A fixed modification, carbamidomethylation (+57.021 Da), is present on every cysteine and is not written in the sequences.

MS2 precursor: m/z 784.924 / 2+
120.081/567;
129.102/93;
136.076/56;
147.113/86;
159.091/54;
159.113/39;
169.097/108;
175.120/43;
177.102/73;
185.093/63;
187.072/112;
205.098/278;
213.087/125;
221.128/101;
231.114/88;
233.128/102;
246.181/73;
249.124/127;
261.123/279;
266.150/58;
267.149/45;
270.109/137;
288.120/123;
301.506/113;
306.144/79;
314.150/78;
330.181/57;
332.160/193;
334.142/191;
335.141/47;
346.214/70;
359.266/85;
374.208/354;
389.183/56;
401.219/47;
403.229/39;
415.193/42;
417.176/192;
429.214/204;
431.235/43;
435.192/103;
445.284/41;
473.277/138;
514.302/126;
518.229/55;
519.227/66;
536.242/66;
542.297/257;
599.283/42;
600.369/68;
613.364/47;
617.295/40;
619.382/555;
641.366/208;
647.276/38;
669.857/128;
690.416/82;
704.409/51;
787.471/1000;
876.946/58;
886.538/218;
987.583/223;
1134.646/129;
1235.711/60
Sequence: FGETFTVPAPYIVK
Confidence in the match: 99%
Modifications: none; Chemical formula: C77H113N15O20; Backbone bonds with an ion: 11 of 13; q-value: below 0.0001; Observed mass: 1567.833 Da
Peaks accounted for:
| m/z | ion |
|---|---|
| 120.081 | immonium F |
| 129.102 | y1-H2O |
| 136.076 | immonium Y |
| 147.113 | y1 |
| 169.097 | int(PA) |
| 177.102 | a2 |
| 187.072 | int(GE) |
| 205.098 | b2 |
| 221.128 | int(TF-CO) |
| 231.114 | int(TF-H2O) |
| 233.128 | int(PY-CO) |
| 246.181 | y2 |
| 249.124 | int(TF) |
| 261.123 | int(PY) |
| 266.150 | int(PAP) |
| 270.109 | int(GET-H2O) |
| 288.120 | int(GET) |
| 306.144 | a3 |
| 332.160 | int(APY) |
| 334.142 | b3 |
| 359.266 | y3 |
| 374.208 | int(PYI) |
| 417.176 | b4-H2O |
| 429.214 | int(PAPY) |
| 435.192 | b4 |
| 473.277 | int(PYIV) |
| 542.297 | int(PAPYI) |
| 619.382 | y5 |
| 641.366 | int(PAPYIV) |
| 690.416 | y6 |
| 787.471 | y7 |
| 886.538 | y8 |
| 987.583 | y9 |
| 1134.646 | y10 |
| 1235.711 | y11 |

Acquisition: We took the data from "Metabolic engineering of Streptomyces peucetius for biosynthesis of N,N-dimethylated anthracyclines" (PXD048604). Sample: Streptomyces peucetius subsp. caesius. The protease used was trypsin. Run on Q Exactive HF, fragmented with HCD.